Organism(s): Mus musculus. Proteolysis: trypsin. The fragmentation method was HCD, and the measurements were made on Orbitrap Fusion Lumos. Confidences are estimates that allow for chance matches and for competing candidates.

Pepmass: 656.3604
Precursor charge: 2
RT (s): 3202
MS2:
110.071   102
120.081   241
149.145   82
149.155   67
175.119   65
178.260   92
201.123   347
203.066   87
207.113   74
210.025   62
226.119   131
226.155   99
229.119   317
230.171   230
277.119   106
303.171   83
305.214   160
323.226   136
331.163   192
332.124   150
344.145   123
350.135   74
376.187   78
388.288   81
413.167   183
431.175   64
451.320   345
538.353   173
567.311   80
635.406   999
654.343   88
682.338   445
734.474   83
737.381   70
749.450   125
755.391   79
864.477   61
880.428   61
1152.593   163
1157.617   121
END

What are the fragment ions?
451.32: y1 +K(tmtpro) | 538.35: y2 +S | 635.41: y3 +P | 734.47: y4 +V | 229.12: b2 +DI | 344.15: b3 +D | 431.18: b4 +S | 413.17: b4-H2O | 201.12: a2 | 203.07: int. DS | 332.12: int. DSF-H2O | 350.14: int. DSF | 120.08: F immonium | 305.21: intact tag

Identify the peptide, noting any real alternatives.
1. DIDSFVPSK(tmtpro) (confident)

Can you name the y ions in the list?
y1, y2, y3 and y4.

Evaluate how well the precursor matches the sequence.
Using the theoretical m/z of 656.3594, one obtains an error of +1.5 ppm.

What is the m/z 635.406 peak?
The peak at m/z 635.406 is the ion y3, which here means the last 3 residues (PSK), charge 1+.